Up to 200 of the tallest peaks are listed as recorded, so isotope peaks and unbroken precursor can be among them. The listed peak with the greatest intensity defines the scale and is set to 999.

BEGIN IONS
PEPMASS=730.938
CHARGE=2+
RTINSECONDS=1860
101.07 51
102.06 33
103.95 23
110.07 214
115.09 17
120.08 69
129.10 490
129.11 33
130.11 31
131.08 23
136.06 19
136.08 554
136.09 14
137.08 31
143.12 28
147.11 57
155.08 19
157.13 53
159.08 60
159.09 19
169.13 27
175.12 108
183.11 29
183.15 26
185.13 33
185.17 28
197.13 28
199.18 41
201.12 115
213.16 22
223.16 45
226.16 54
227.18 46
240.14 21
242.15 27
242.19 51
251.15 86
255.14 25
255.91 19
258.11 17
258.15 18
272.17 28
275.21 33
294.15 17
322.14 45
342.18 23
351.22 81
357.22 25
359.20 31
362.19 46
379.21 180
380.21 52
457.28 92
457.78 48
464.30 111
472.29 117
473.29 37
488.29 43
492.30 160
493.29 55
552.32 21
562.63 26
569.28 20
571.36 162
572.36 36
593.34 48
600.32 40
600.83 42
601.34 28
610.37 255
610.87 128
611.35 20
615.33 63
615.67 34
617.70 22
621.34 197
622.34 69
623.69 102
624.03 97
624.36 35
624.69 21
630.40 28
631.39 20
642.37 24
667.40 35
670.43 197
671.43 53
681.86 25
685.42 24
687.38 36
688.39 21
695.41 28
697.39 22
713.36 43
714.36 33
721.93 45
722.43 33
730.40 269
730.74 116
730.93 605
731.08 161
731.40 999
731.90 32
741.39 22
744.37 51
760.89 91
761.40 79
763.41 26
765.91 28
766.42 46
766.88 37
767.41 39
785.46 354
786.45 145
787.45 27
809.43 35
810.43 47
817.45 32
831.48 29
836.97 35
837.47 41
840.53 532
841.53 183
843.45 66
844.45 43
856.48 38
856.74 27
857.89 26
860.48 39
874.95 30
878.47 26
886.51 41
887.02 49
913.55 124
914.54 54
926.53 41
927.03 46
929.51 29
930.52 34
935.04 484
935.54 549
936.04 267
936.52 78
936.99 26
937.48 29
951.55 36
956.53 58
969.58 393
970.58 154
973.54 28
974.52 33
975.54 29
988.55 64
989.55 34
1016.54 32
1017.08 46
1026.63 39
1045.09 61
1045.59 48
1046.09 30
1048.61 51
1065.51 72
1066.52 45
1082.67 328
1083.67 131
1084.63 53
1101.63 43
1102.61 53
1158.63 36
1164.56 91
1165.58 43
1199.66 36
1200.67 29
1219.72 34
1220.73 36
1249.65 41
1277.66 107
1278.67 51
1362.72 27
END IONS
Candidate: AGIHLEPLGVVLSR
Probability correct: 90%
Mods: none
Elemental formula: C66H113N19O18
Explained intensity: 25%
Bond coverage: 6 of 13
Species: Acididesulfobacillus acetoxydans
Measured neutral mass: 1459.861 Da
Order taken from the database: A1-I3, P7-L8, G9-S13
Explained peaks: a2 101.07; E immonium 102.06; H immonium 110.07; R immonium 129.11; y1 175.12; b3 242.15; a4 351.22; b4 379.21; y4-NH3 457.28; a5 464.30; b5 492.30; a6 593.34; y11++ 610.37; y11++ M+1 610.87; b6 621.34; y6 630.40; precursor-H2O++ 721.93; precursor-NH3++ 722.43; b8 831.48; y8 840.53; y8 M+1 841.53; y9 969.58; y9 M+1 970.58; y10 1082.67; y10 M+1 1083.67; y11 1219.72; y11 M+1 1220.73

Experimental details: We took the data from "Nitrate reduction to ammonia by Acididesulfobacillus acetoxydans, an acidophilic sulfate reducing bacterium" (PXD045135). The material is from Acididesulfobacillus acetoxydans. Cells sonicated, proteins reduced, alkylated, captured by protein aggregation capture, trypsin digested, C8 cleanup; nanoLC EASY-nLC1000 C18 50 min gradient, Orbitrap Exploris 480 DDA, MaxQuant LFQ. Conditions of this sample: strain: DSM 29876; material: cells; medium: anoxic basal medium with glycerol and yeast extract; time: mid-exponential phase; treatment: nitrate as electron acceptor (20 mM nitrate). Digestion: trypsin. Peptides were fragmented with HCD and the spectra were recorded on Orbitrap Exploris 480.